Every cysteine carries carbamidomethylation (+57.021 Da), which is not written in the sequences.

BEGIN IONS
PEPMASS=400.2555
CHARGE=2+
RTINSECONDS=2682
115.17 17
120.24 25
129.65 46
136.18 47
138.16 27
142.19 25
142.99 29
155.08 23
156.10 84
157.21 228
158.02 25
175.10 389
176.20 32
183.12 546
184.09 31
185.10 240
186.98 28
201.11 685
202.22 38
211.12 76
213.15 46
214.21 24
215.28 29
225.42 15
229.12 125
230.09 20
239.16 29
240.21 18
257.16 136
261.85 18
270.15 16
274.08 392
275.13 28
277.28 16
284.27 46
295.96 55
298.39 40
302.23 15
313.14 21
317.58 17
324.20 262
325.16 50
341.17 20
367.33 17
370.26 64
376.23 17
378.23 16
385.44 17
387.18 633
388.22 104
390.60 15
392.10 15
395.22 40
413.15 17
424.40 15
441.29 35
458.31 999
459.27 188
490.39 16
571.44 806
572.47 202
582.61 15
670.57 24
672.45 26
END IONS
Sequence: EVLAIVR [0.95]
Molecular formula: C36H66N10O10 | Calculated mass: 798.4963 Da | Precursor mass error: +0.1 ppm | Bond coverage: 6 of 6 | Precursor neutral mass: 798.496 Da | Stretches of unproven order: none
Fragment assignments:
y4: 458.31
y5: 571.44
a2: 201.11
y3: 387.18
y2: 274.08
y1: 175.10
b3-H2O: 324.20
y1-H2O: 157.21
y5 isotope: 572.47
y4 isotope: 459.27
y2-NH3: 257.16
b2: 229.12
y3 isotope: 388.22
b2-H2O: 211.12
y3-NH3: 370.26
b4-H2O: 395.22
y4-NH3: 441.29
y6: 670.57

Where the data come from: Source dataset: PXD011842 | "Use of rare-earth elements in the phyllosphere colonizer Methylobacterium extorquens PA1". Source organism: Methylorubrum extorquens PA1. Conditions of this sample: strain: PA1; material: bacterial cells; setting: in planta (Arabidopsis thaliana phyllosphere). Protease: trypsin. MS instrument: Orbitrap Fusion | fragmentation: HCD. Fragment m/z values are accurate only to about 0.5.